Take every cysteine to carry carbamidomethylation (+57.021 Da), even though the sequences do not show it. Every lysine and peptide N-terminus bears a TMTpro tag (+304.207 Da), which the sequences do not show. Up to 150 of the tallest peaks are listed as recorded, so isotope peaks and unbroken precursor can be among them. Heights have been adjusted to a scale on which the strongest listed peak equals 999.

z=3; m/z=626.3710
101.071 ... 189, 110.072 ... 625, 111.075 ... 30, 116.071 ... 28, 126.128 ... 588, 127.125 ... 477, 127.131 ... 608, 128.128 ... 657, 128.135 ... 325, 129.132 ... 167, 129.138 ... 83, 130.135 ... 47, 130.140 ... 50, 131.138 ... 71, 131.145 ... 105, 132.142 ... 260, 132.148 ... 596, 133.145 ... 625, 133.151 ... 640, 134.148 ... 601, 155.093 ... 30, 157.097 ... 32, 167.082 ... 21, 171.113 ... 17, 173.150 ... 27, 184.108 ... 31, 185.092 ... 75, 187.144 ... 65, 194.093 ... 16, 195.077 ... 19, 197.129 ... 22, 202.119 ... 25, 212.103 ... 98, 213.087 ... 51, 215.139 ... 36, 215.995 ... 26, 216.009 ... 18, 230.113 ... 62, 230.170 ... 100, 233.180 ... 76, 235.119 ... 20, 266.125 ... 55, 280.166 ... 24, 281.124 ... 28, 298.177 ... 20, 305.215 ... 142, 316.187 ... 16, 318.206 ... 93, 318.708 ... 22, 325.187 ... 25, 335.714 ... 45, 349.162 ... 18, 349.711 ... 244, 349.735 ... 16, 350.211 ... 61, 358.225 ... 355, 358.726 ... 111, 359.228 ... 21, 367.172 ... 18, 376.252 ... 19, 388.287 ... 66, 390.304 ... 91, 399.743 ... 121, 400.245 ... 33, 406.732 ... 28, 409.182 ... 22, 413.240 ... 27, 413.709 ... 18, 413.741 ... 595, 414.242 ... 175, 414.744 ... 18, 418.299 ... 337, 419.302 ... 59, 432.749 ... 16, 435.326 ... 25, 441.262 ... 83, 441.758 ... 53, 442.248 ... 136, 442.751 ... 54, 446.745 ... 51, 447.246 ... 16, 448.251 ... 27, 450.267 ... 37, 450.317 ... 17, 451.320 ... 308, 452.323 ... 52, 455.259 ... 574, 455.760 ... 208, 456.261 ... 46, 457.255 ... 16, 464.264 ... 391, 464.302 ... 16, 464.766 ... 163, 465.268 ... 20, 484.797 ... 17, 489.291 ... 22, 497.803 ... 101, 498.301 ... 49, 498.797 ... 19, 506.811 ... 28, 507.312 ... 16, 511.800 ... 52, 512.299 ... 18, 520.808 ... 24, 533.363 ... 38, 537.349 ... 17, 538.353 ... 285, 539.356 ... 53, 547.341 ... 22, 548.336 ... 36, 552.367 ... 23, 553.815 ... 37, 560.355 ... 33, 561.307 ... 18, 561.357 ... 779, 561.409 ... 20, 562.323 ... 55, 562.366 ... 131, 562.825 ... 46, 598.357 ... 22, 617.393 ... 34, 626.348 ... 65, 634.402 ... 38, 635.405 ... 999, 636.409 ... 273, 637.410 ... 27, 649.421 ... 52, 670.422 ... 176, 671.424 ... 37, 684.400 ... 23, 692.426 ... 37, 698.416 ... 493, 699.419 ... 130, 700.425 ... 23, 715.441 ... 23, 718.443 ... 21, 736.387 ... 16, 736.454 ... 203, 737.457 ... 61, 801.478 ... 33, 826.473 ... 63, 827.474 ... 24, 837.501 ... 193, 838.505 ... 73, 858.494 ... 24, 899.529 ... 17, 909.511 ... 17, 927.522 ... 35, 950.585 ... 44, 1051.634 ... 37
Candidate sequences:
* IE[Methyl]HQTITTPSK 0.90
PTMs: methylation on E2
Calculated monoisotopic mass: 1876.0915 Da
Cleavages seen: 10 of 10
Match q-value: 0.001
Taxon: Homo sapiens
Precursor neutral mass: 1876.091 Da
Residues the ladder does not order: none
Peaks accounted for:
ion	m/z
y1+	451.320
y2+	538.353
y3+	635.405
y3++	318.206
y4+	736.454
y5+	837.501
y6+	950.585
y7+	1051.634
b1+	418.299
b2+	561.357
b3+	698.416
b3++	349.711
b4+	826.473
b4++	413.741
b5+	927.522
b5++	464.264
b6++	520.808
y3-H2O+	617.393
y4-H2O+	718.443
b5-H2O+	909.511
b5-H2O++	455.259
b6-H2O++	511.800
b7-H2O++	562.323
a1+	390.304
a2+	533.363
a3+	670.422
a5+	899.529
internal PS-CO	157.097
internal PS-H2O	167.082
internal PS	185.092
internal TI-CO	187.144
internal TI-H2O	197.129
internal QT-CO	202.119
internal QT-H2O	212.103
internal TI	215.139
internal QT	230.113
internal HQ	266.125
internal E[Methyl]H	281.124
internal TIT-H2O	298.177
internal TIT	316.187
internal HQT-H2O	349.162
internal HQT	367.172
internal E[Methyl]HQ	409.182
internal ITTP	413.240
imm. Q	101.071
imm. H	110.072
intact tag	305.215
tag reporter	126.128
tag reporter	127.125
tag reporter	127.131
tag reporter	128.128
tag reporter	128.135
tag reporter	129.132
tag reporter	129.138
tag reporter	130.135
tag reporter	130.140
tag reporter	131.138
tag reporter	131.145
tag reporter	132.142
tag reporter	132.148
tag reporter	133.145
tag reporter	133.151
tag reporter	134.148
imm. H isotope	111.075
y3++ isotope	318.708
b3++ isotope	350.211
b4++ isotope	414.242
b4++ 2nd isotope	414.744
b1+ isotope	419.302
y1+ isotope	452.323
b5-H2O++ isotope	455.760
b5-H2O++ 2nd isotope	456.261
b5++ isotope	464.766
b5++ 2nd isotope	465.268
b6-H2O++ isotope	512.299
y2+ isotope	539.356
b2+ isotope	562.366
b7-H2O++ isotope	562.825
y3+ isotope	636.409
y3+ 2nd isotope	637.410
a3+ isotope	671.424
b3+ isotope	699.419
b3+ 2nd isotope	700.425
y4+ isotope	737.457
b4+ isotope	827.474
y5+ isotope	838.505

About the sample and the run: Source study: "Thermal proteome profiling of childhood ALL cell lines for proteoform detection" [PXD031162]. organism=Homo sapiens. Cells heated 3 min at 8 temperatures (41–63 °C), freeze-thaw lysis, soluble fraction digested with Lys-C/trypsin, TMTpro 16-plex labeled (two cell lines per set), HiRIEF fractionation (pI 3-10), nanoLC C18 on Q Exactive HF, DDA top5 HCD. Sample details: material: cells; health: childhood B cell precursor acute lymphoblastic leukemia; extract: soluble protein after heat treatment; fraction: 56. Proteolysis: trypsin. Fragmentation by HCD; spectra measured on Q Exactive HF.